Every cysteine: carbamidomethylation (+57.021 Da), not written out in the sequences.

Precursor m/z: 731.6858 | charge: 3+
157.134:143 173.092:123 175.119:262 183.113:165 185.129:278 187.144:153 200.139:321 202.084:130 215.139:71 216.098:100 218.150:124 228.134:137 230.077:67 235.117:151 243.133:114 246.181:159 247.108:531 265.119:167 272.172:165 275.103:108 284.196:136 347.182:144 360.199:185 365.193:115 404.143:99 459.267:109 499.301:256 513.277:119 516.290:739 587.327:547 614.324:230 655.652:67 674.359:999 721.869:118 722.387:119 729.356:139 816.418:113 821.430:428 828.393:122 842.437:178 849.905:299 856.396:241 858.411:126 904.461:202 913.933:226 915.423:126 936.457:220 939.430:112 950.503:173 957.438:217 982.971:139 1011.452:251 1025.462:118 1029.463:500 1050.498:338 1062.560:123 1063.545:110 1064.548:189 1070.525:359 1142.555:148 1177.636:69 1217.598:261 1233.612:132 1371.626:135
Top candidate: unknown
Measured neutral mass: 2192.036 Da

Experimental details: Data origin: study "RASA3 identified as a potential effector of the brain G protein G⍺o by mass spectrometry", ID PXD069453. The sample under study is from Mus musculus. Recorded for this sample: material: whole brain lysate immunoprecipitate; treatment: anti-Gαo IP, GDP; dose: 100 µM nucleotide; extract: gel plug in-gel tryptic digest. Proteolytic enzyme: trypsin. MS/MS on Q Exactive Plus, fragmentation by HCD.